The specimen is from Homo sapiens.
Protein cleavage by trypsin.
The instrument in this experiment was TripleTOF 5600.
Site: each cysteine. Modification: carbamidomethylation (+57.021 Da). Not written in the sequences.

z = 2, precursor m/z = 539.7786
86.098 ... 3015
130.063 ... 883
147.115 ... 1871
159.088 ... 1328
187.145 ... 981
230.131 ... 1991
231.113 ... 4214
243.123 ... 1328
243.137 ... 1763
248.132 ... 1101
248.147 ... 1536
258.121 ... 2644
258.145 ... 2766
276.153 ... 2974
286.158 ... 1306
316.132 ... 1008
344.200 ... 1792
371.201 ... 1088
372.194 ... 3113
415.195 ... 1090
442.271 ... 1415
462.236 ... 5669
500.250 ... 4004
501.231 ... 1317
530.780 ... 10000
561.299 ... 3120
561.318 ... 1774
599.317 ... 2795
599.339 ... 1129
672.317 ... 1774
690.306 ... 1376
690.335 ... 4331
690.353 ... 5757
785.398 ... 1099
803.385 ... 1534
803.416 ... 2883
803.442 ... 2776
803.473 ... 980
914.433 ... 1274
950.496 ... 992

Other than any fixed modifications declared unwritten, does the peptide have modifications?
No, none to report.

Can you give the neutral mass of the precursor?
Multiplying (m/z − 1.00728) by 2 gives a neutral mass of 1077.543 Da.

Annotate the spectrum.
y1 at 147.115, y2 at 276.153, y3 at 462.236, y4 at 561.299, y5 at 690.353, y6 at 803.442, y7 at 950.496, b6 at 803.416, y2-18 at 258.145, b2-18 at 258.121, b3-18 at 371.201, b3-17 at 372.194, b4-18 at 500.250, b4-17 at 501.231, b5-18 at 599.317, b6-18 at 785.398, b7-18 at 914.433, prec-18^2 at 530.780, internal LE at 243.137, internal VW at 286.158, internal WE at 316.132, L/I immonium at 86.098

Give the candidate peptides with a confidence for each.
#1 QFLEVWEK | 99%

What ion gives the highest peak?
m/z 530.780 corresponds to prec-18^2, i.e. the whole peptide after loss of water.